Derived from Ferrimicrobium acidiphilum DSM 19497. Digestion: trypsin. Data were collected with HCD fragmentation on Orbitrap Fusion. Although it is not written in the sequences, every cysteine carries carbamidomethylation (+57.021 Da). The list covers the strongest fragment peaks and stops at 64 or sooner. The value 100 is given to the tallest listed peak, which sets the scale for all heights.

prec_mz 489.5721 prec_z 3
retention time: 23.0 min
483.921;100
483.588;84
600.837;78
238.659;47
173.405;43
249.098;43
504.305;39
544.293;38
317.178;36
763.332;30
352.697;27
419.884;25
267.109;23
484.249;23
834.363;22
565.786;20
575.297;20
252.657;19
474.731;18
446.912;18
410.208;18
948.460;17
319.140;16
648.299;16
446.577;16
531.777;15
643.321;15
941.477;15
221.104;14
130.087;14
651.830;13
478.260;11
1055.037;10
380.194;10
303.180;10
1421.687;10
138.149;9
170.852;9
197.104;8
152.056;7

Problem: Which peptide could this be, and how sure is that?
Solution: LRPHEADELSHY
Certainty: 99%

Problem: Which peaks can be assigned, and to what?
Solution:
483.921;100 ?
483.588;84 ?
600.837;78 ?
238.659;47 ?
173.405;43 ?
249.098;43 ?
504.305;39 b4
544.293;38 ?
317.178;36 b5²⁺
763.332;30 y6
352.697;27 b6²⁺
419.884;25 ?
267.109;23 ?
484.249;23 ?
834.363;22 y7
565.786;20 b10-H2O²⁺
575.297;20 ?
252.657;19 b4²⁺
474.731;18 b8²⁺
446.912;18 ?
410.208;18 b7²⁺
948.460;17 b8
319.140;16 y2
648.299;16 y5
446.577;16 ?
531.777;15 ?
643.321;15 b11²⁺
941.477;15 ?
221.104;14 ?
130.087;14 ?
651.830;13 ?
478.260;11 ?
1055.037;10 ?
380.194;10 ?
303.180;10 ?
1421.687;10 ?
138.149;9 ?
170.852;9 ?
197.104;8 ?
152.056;7 ?

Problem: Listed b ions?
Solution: b4, b5, b6, b7, b8 and b11.

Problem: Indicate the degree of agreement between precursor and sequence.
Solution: A theoretical m/z of 489.5723 puts the error at -0.4 ppm.